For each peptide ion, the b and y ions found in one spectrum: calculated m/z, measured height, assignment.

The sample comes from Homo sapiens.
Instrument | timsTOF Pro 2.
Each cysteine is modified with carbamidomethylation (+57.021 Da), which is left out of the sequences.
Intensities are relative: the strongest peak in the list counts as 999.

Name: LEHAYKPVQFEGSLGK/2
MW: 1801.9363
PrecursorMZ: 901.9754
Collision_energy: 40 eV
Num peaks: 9
317.218 956 y3
451.230 999 b4
461.272 749 y5
742.388 793 b6
865.441 771 y8
1061.563 456 y10
1066.568 695 b9
1189.658 608 y11
1423.758 619 y13

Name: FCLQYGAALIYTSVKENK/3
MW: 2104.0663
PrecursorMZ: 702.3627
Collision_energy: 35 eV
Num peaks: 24
261.156 439 y2
308.106 481 b2
390.198 337 y3
421.190 505 b3
484.756 367 y8^2
518.293 415 y4
549.249 451 b4
597.840 999 y10^2
697.388 650 y13^2
704.394 451 y6
769.334 500 b6
778.920 481 y14^2
805.441 921 y7
840.371 409 b7
842.949 481 y15^2
858.445 638 b15^2
899.491 764 y16^2
911.408 379 b8
968.505 656 y8
1024.492 241 b9
1081.589 421 y9
1137.576 235 b10
1194.673 367 y10
1556.832 397 y14

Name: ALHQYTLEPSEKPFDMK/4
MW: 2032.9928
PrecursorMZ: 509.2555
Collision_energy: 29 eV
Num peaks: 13
278.153 622 y2
322.187 999 b3
393.180 657 y3
450.246 438 b4
539.766 732 y9^2
540.249 671 y4
613.309 513 b5
637.301 376 y5
714.357 424 b6
827.441 479 b7
956.484 431 b8
981.471 308 y8
1078.524 376 y9